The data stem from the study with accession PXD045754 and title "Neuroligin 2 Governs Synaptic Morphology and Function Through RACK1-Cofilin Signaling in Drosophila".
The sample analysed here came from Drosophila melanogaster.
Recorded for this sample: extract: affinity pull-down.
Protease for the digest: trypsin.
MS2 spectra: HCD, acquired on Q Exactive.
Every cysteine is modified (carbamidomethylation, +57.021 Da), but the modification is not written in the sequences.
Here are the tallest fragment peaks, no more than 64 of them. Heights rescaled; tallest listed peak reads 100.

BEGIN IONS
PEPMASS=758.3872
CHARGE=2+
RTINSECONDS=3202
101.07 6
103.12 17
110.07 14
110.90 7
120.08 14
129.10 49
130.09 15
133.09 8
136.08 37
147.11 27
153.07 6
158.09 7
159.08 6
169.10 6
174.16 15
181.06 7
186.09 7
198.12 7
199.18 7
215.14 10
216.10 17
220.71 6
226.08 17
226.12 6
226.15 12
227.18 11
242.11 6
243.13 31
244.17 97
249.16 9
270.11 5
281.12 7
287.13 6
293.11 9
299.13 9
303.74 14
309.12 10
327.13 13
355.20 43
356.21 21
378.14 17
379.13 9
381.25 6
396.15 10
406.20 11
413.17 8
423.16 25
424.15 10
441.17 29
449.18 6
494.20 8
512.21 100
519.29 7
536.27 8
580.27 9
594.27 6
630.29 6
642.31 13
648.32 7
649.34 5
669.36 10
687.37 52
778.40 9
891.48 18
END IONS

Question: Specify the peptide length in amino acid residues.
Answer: Residues: 13.

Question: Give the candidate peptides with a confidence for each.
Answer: (pyro)-QNTNAILELYEPK [high, 99%]

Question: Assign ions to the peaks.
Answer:
- y1, 147.11
- y2, 244.17
- y4, 536.27
- y6, 778.40
- y7, 891.48
- b2, 226.08
- b3, 327.13
- b4, 441.17
- b5, 512.21
- y1-H2O, 129.10
- y1-NH3, 130.09
- y2-H2O, 226.15
- y3-H2O, 355.20
- b3-H2O, 309.12
- b4-H2O, 423.16
- b5-H2O, 494.20
- a3, 299.13
- int NA-CO, 158.09
- int NA, 186.09
- int IL-CO, 199.18
- int LE-CO, 215.14
- int NT, 216.10
- int IL, 227.18
- int LE, 243.13
- int TNA, 287.13
- int YE, 293.11
- int ELY, 406.20
- imm. Q, 101.07
- imm. Y, 136.08

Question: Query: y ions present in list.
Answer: y1, y2, y4, y6 and y7.

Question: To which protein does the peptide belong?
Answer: Adenylate kinase 1 (Ak1, Q8IQG9), residues 181 to 193.